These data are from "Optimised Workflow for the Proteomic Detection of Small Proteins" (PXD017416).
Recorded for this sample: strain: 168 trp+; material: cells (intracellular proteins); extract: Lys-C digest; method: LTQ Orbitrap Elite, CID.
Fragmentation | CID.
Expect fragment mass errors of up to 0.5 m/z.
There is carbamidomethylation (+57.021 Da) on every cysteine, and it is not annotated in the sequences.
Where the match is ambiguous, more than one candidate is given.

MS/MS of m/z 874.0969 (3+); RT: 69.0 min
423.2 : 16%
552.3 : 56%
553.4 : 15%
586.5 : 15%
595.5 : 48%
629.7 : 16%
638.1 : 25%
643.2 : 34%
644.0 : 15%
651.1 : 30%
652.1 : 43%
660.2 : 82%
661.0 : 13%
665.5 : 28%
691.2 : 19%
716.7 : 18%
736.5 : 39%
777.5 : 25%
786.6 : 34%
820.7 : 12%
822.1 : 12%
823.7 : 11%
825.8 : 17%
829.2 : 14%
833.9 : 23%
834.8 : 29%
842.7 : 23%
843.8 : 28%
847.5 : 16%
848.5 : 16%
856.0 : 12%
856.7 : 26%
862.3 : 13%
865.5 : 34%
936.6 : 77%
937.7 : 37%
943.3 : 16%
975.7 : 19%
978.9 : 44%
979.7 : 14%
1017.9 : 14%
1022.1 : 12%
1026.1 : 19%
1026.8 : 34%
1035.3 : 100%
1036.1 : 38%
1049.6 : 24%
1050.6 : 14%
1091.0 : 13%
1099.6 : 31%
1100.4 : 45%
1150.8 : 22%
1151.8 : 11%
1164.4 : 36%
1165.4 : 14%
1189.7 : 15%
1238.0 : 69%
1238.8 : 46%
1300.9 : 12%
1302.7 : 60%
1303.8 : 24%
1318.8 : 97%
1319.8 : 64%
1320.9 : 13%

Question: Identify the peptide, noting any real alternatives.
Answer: EERM(ox)ENGIVDLPATLAEALEEFK, 99%

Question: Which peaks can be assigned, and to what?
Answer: y(3) at 423.2; y(4) at 552.3; y(4) iso1 at 553.4; b(10)(2+) at 595.5; b(11)(2+) at 652.1; y(12)(2+) at 660.2; y(5) at 665.5; y(13)(2+) at 716.7; y(6) at 736.5; b(14)(2+) at 786.6; y(15)(2+) at 823.7; y(7)-H2O at 847.5; b(7) at 862.3; y(7) at 865.5; y(8) at 936.6; y(8) iso1 at 937.7; b(17)(2+) at 943.3; b(18)(2+) at 978.9; b(19)-H2O(2+) at 1026.1; b(19)(2+) at 1035.3; y(9) at 1049.6; y(9) iso1 at 1050.6; b(20)(2+) at 1099.6; y(10) at 1150.8; y(10) iso1 at 1151.8; b(21)(2+) at 1164.4; b(10) at 1189.7; b(22)(2+) at 1238.0; b(11) at 1302.7; b(11) iso1 at 1303.8; y(12) at 1318.8; y(12) iso1 at 1319.8

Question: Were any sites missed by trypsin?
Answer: Yes, 1; the enzyme did not cut after R3.

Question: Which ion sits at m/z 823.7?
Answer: For m/z 823.7, the assignment is y(15)(2+): the last 15 residues (VDLPATLAEALEEFK), charge 2+.

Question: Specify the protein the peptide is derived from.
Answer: Glutamine synthetase (glnA, P12425), residues 378 to 400.

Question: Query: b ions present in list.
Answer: b7, b10, b11, b14, b17, b18, b19, b20, b21 and b22.